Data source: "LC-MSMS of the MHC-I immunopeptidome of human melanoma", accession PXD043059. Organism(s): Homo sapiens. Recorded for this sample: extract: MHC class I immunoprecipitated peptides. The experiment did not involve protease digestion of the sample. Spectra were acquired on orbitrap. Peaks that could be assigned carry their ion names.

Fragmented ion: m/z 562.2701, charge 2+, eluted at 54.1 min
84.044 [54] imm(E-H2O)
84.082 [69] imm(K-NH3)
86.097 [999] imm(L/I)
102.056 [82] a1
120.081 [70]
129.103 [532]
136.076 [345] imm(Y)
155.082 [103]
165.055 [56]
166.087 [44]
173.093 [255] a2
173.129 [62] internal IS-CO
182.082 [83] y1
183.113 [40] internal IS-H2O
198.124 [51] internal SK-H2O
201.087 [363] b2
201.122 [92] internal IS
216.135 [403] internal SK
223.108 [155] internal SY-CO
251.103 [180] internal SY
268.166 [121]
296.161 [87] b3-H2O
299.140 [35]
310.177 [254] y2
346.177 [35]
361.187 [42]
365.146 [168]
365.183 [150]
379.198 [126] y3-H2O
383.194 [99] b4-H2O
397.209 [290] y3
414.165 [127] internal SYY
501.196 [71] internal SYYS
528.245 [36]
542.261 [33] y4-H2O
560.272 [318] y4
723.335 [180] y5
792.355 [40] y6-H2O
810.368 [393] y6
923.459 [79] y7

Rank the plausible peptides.
EAISYYSKY [very strong]

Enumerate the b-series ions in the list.
b2.

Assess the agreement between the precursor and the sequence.
The m/z calculates to 562.2689, so the error is +2.1 ppm.

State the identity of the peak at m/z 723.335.
The ion observed at m/z 723.335 is y5. It represents the last 5 residues (YYSKY), charge 1+.

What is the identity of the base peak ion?
The identity of the m/z 86.097 peak is imm(L/I): the immonium ion of leucine or isoleucine.